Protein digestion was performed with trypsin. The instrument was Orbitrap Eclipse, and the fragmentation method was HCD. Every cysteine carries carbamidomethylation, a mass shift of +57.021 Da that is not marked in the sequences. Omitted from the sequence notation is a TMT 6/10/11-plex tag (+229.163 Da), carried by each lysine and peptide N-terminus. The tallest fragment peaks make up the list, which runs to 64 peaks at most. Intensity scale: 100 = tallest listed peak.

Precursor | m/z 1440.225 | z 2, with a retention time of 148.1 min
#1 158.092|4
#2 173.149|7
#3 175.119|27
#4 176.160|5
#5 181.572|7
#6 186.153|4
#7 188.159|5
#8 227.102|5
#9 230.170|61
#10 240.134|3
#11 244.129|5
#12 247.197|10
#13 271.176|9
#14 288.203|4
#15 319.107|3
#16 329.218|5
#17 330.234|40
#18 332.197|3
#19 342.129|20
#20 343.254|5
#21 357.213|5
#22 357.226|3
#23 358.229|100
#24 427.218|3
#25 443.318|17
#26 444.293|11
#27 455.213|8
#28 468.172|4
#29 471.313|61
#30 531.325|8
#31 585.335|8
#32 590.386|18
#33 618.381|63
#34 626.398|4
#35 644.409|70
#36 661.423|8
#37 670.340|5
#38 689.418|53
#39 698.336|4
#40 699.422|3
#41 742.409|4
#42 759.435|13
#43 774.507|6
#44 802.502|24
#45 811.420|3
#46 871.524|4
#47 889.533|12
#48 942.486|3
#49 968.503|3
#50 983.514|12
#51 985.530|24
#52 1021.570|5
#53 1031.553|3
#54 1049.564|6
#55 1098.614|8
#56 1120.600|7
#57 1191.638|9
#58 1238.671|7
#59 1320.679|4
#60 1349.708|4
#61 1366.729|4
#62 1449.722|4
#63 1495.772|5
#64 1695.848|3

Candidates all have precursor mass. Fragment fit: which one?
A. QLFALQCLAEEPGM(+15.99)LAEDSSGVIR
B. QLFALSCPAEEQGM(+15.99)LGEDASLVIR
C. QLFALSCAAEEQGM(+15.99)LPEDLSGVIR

QLFALSCAAEEQGM(+15.99)LPEDLSGVIR, option C. Match counts for b and y ions: 9 for A, 9 for B and 19 for C.

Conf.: 0.99
Annotated peaks: {"158.092": "y(1)-NH3", "175.119": "y(1)", "227.102": "PE internal", "230.170": "cleaved tag", "244.129": "SGV internal", "271.176": "y(2)-NH3", "288.203": "y(2)", "319.107": "SCA internal", "330.234": "a(1)", "332.197": "LFA internal", "342.129": "PED internal", "357.213": "LSGV internal", "358.229": "b(1)", "443.318": "a(2)", "444.293": "y(4)", "455.213": "LPED internal", "471.313": "b(2)", "531.325": "y(5)", "590.386": "a(3)", "618.381": "b(3)", "626.398": "y(6)-H2O", "644.409": "y(6)", "661.423": "a(4)", "689.418": "b(4)", "742.409": "y(7)-NH3", "759.435": "y(7)", "774.507": "a(5)", "802.502": "b(5)", "871.524": "b(6)-H2O", "889.533": "b(6)", "968.503": "y(9)-NH3", "985.530": "y(9)", "1021.570": "a(7)", "1031.553": "b(7)-H2O", "1049.564": "b(7)", "1098.614": "y(10)", "1120.600": "b(8)", "1191.638": "b(9)", "1238.671": "y(12)-CH4SO", "1320.679": "b(10)", "1366.729": "y(13)-CH4SO", "1449.722": "b(11)", "1495.772": "y(14)-CH4SO", "1695.848": "y(16)-CH4SO"}